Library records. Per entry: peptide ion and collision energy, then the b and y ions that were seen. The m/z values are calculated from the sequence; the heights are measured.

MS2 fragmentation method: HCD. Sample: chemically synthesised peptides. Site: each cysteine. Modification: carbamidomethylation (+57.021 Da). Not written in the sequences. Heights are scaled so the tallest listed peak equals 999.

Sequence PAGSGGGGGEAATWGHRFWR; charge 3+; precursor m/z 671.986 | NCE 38
169.097 619 b2
175.119 509 y1
226.119 400 b3
313.151 80 b4
361.198 50 y2
508.267 160 y3
522.767 30 y7++
573.291 50 y8++
608.810 90 y9++
644.328 400 y10++
737.360 140 y12++
765.871 140 y13++
794.382 270 y14++
822.893 390 y15++
851.403 500 y16++
858.448 50 y6
894.919 320 y17++
923.430 999 y18++
958.949 839 y19++

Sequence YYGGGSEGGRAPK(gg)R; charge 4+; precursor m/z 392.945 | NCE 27
175.119 50 y1
266.828 30 y6+++
327.134 50 b2
371.228 20 y5++
384.155 10 b3
399.738 130 y6++
417.257 10 y2
428.249 999 y7++
441.177 10 b4
492.770 330 y8++
498.198 30 b5
514.310 40 y3
536.286 90 y9++
564.797 210 y10++
585.347 30 y4
593.308 110 y11++
621.819 150 y12++

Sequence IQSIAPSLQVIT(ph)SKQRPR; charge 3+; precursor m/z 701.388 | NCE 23
242.150 280 b2
329.182 40 b3
442.266 10 b4
513.303 20 b5
795.430 180 y13++
830.948 190 y14++
887.490 120 y15++
931.006 999 y16++
995.036 10 y17++